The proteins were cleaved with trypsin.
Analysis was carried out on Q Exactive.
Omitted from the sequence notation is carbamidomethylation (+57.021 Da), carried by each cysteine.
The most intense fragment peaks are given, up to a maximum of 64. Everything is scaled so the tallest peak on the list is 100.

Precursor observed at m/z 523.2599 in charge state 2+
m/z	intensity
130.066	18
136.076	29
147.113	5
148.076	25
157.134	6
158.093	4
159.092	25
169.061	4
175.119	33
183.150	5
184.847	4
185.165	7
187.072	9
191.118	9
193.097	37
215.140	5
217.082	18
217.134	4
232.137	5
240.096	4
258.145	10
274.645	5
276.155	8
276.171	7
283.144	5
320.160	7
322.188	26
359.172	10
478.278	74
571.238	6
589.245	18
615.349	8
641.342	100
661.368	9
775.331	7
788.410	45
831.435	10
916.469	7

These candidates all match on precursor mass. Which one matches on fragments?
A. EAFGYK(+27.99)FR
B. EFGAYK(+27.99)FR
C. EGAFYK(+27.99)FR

C - EGAFYK(+27.99)FR.

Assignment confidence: high, 90%
Assigned peaks:
y4 641.342
y3 478.278
y5 788.410
y1 175.119
Y immonium 136.076
y2 322.188
b2 187.072
int YK(+27.99) 320.160
y7 916.469
b3-H2O 240.096
b2-H2O 169.061
y1-NH3 158.093